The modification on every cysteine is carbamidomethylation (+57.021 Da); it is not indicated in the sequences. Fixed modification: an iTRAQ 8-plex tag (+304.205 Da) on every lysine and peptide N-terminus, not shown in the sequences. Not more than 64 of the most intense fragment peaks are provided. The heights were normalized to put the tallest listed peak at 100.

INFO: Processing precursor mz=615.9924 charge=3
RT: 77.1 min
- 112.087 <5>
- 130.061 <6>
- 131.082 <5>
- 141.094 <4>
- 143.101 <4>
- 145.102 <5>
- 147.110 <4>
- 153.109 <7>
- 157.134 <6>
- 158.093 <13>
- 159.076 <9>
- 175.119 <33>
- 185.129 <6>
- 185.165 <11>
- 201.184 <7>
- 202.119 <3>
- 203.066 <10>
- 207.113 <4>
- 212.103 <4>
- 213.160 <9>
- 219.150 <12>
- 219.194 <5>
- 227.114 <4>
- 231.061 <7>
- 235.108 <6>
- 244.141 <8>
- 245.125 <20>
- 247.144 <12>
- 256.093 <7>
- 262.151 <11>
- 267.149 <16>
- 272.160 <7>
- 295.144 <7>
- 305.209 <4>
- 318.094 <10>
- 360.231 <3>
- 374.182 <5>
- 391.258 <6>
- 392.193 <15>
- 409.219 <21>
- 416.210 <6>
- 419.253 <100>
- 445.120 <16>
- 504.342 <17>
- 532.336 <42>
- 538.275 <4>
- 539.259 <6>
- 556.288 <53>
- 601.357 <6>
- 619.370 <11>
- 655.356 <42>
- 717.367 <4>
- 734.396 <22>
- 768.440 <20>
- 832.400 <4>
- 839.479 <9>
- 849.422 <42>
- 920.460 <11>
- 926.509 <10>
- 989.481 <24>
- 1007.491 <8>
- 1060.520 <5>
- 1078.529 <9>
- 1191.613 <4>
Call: NLSDDASALVFFSR, probability 99%
Modified residues: only the fixed ones
Molecular formula: C75[13C]7H128N21[15N]O26
Monoisotopic mass: 1844.9575 Da
Error: -1.2 ppm
Explained intensity: 89%
Measured neutral mass: 1844.955 Da
Ion assignments: imm R-NH3 at 112.087; int(AS-CO) at 131.082; int(AL-CO) at 157.134; y1-NH3 at 158.093; int(AS) at 159.076; y1 at 175.119; int(AL) at 185.129; int(LV-CO) at 185.165; int(SD) at 203.066; int(FS-CO) at 207.113; int(LV) at 213.160; int(VF-CO) at 219.150; int(DD) at 231.061; int(FS) at 235.108; y2-H2O at 244.141; y2-NH3 at 245.125; int(VF) at 247.144; y2 at 262.151; int(FF-CO) at 267.149; int(SAL) at 272.160; int(FF) at 295.144; cleaved tag at 305.209; int(SDD) at 318.094; int(LVF) at 360.231; a1 at 391.258; y3-NH3 at 392.193; y3 at 409.219; b1 at 419.253; a2 at 504.342; b2 at 532.336; y4-H2O at 538.275; y4-NH3 at 539.259; y4 at 556.288; b3-H2O at 601.357; b3 at 619.370; y5 at 655.356; b4-NH3 at 717.367; b4 at 734.396; y6 at 768.440; b5-NH3 at 832.400; y7 at 839.479; b5 at 849.422; b6 at 920.460; y8 at 926.509; b7-H2O at 989.481; b7 at 1007.491; b8-H2O at 1060.520; b8 at 1078.529; b9 at 1191.613

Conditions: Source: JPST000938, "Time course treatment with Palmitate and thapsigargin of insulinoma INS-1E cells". The biological source of the sample is Rattus rattus. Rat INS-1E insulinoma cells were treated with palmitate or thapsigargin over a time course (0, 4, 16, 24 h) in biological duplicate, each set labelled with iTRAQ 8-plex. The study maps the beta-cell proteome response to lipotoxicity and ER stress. Sample conditions: material: INS-1E insulinoma cells; strain: INS-1E. The peptides result from digestion with trypsin. Mass spectrometer: LTQ Orbitrap Velos. Fragmentation method: HCD.